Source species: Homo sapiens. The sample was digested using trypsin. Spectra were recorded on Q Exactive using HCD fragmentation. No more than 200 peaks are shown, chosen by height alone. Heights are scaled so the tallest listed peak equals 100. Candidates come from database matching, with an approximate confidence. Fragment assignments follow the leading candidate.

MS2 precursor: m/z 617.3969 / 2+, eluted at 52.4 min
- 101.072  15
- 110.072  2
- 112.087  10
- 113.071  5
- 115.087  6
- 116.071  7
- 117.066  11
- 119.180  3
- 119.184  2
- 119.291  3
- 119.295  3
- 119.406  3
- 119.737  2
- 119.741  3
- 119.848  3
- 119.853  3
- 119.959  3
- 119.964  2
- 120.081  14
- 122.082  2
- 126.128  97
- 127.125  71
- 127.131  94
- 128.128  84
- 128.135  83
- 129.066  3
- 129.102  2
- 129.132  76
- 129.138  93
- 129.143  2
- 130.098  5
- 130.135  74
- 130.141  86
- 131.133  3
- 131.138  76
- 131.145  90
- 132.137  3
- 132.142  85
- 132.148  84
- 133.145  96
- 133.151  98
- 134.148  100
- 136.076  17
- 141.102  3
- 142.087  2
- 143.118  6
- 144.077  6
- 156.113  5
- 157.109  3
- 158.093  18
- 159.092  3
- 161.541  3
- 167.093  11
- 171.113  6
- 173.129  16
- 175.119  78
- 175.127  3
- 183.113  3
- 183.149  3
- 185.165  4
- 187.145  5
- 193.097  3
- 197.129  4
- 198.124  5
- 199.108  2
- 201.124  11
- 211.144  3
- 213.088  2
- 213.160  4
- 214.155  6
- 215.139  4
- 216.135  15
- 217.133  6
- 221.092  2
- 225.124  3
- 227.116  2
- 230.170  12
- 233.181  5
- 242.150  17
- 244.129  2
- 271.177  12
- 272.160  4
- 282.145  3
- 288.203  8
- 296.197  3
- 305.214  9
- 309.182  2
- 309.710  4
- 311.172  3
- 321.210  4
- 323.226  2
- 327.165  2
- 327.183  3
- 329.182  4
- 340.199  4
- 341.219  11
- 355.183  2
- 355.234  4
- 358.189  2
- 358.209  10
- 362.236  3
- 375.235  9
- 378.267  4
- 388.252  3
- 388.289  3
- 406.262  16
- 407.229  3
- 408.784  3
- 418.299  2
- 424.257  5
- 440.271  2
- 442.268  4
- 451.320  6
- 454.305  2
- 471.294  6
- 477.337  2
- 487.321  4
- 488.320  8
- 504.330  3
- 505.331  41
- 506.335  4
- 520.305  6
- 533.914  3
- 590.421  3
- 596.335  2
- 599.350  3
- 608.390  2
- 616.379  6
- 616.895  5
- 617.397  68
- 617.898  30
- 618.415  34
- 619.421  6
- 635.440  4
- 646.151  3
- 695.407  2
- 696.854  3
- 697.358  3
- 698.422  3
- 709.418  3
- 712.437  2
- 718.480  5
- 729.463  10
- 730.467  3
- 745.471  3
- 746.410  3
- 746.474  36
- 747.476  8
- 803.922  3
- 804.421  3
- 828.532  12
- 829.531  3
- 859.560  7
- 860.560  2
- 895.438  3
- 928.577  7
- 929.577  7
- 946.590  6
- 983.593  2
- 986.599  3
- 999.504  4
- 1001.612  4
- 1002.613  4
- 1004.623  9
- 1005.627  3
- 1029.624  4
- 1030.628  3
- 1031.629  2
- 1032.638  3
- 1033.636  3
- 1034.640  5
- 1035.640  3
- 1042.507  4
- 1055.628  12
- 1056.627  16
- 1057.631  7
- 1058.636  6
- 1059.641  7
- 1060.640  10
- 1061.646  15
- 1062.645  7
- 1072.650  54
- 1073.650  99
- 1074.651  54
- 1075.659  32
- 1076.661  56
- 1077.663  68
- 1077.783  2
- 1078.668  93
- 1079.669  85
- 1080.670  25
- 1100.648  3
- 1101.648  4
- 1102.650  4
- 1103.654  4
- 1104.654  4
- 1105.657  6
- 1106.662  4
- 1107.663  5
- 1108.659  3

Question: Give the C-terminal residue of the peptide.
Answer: Arginine (R)

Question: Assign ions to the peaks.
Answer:
ion	m/z
y1	175.119
y2	288.203
y3	375.235
y4	488.320
y6	729.463
y7	828.532
b1	406.262
b2	505.331
b4	746.474
b5	859.560
b6	946.590
y1-H2O	157.109
y1-NH3	158.093
y2-NH3	271.177
y3-NH3	358.209
y4-NH3	471.294
y5-NH3	599.350
y6-NH3	712.437
b2-H2O	487.321
b6-H2O	928.577
a1	378.267
a2	477.337
a3	590.421
a4	718.480
precursor-H2O^2	608.390
precursor^2	617.397
internal-QLS-H2O	311.172
internal-QLS	329.182
internal-VLQ	341.219
internal-LQL	355.234
internal-LQLS	442.268
internal-VLQL	454.305
Imm-Q	101.072
Imm-R-NH3	112.087
cleaved tag	305.214
reporter ion	126.128
reporter ion	127.125
reporter ion	127.131
reporter ion	128.128
reporter ion	128.135
reporter ion	129.132
reporter ion	129.138
reporter ion	129.143
reporter ion	130.135
reporter ion	130.141
reporter ion	131.133
reporter ion	131.138
reporter ion	131.145
reporter ion	132.137
reporter ion	132.142
reporter ion	132.148
reporter ion	133.145
reporter ion	133.151
reporter ion	134.148
b2 M+1	506.335
precursor^2 M+1	617.898
y6 M+1	730.467
b4 M+1	747.476
y7 M+1	829.531
b5 M+1	860.560
b6-H2O M+1	929.577

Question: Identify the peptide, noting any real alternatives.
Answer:
1) (tmtpro)-TVLQLSLR (0.99)

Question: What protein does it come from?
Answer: Serine/threonine-protein kinase VRK1 (VRK1, Q99986), residues 153 to 160.